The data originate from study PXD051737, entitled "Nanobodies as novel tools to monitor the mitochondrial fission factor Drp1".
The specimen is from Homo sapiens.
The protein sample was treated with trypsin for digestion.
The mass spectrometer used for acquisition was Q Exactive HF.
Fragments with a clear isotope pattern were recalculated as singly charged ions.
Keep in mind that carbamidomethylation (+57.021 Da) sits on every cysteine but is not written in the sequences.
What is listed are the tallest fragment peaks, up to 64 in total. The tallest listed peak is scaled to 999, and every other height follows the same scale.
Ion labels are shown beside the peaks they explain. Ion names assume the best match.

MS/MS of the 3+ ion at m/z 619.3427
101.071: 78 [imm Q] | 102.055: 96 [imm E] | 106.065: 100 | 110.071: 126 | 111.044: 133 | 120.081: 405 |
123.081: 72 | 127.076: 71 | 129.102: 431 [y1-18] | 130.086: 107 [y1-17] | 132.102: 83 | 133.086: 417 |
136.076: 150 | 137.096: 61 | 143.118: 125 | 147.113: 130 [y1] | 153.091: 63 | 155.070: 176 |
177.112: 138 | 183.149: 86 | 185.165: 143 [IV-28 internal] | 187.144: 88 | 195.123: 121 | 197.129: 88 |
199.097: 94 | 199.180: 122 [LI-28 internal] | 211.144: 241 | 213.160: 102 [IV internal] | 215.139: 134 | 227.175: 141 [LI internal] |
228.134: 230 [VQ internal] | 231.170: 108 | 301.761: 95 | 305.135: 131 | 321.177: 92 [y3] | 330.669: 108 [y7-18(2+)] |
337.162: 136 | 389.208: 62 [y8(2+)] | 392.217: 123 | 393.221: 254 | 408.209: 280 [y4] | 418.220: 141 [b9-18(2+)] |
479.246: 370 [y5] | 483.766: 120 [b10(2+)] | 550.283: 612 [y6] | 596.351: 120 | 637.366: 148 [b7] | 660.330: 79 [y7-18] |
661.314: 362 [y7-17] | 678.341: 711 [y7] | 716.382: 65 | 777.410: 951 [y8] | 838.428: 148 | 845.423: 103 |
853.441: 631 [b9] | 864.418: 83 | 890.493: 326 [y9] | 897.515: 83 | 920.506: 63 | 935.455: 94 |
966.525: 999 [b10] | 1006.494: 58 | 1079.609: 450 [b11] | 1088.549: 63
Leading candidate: KPAGPSVSELIVQAASSSK, confident, 99%
Formula: C80H138N22O28
Precursor error: +0.6 ppm
Bonds covered: 10 of 18
Taxon: Homo sapiens
Precursor neutral mass: 1855.006 Da
Order taken from the database: K1-V7, S8-E9